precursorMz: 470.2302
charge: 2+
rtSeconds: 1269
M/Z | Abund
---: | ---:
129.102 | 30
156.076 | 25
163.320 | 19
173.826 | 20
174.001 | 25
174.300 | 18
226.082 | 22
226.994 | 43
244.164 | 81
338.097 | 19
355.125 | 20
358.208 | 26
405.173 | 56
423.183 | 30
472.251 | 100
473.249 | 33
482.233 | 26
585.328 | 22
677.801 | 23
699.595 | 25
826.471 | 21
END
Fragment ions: 129.102 y1-H2O; 226.082 b2; 244.164 y2; 338.097 b3-NH3; 355.125 b3; 358.208 y3; 472.251 y4; 585.328 y5
Best hit: (-17.03)-QNEINNPK
Posterior probability: 0.99
Next best: none
Molecular formula: C39H62N12O15; Monoisotopic mass: 938.4458 Da; Precursor mass error: +0.1 ppm; Explained intensity: 47%; Bonds covered: 5 of 7; Protein: Splicing factor 3A subunit 1 (SF3A1, Q15459); Precursor neutral mass: 938.446 Da; Residues whose order the peaks leave open: Q1-N2, P7-K8

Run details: Sample source (organism): Homo sapiens. Experimental condition: treatment: bait: KAT6A-TIF2 fusion. The enzyme used for digestion was trypsin. Acquired on Orbitrap Exploris 480 with HCD.